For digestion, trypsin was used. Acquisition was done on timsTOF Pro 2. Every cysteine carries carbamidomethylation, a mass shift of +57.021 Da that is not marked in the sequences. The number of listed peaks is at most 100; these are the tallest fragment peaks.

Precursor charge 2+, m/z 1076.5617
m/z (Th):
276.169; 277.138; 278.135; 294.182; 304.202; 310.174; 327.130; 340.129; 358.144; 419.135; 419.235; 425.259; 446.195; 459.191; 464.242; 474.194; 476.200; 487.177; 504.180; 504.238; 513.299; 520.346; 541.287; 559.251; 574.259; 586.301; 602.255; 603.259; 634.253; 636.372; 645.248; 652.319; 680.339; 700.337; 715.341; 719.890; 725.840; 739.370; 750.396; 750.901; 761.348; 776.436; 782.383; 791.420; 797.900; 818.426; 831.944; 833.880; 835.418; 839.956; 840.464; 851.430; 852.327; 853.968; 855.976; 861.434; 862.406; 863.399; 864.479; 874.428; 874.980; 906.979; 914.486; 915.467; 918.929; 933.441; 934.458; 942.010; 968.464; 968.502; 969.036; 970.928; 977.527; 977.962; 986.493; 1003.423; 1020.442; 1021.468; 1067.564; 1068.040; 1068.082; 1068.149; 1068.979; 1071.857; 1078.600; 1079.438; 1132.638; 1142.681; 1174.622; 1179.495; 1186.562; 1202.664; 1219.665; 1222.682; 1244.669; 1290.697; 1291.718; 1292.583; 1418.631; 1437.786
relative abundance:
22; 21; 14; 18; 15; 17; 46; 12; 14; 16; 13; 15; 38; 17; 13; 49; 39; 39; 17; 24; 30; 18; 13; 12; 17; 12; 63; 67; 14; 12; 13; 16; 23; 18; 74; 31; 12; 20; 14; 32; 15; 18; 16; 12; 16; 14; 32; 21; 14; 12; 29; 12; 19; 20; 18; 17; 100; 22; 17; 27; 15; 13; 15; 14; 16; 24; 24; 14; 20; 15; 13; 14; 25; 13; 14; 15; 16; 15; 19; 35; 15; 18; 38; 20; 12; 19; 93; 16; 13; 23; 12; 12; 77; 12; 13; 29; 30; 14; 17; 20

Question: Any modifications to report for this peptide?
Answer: Yes. The peptide carries the following: cyclisation to pyroglutamate on the N-terminus.

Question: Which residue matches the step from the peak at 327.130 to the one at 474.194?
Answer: The difference is 147.064, which corresponds to phenylalanine (F), residue mass 147.068.

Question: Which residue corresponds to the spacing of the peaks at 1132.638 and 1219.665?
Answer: The residue mass of serine (S) is 87.032, which matches the gap of 87.027.

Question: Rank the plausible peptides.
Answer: [Gln->pyro-Glu]-QASGFQLFASPSGQKDLLFK
Conf.: 0.99

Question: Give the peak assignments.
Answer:
y2	294.182
y4	520.346
y10	1132.638
y11	1219.665
y12	1290.697
y13	1437.786
y15^2+	839.956
y17^2+	942.010
b4	327.130
b5	474.194
b6	602.255
b7	715.341
b8	862.406
b9	933.441
y2-H2O	276.169
y11-NH3	1202.664
b12-H2O	1186.562
a6	574.259
precursor-H2O^2+	1067.564
precursor-NH3^2+	1068.040

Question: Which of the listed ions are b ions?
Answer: b4, b5, b6, b7, b8 and b9.

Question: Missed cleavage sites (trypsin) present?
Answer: 1 found, after K15.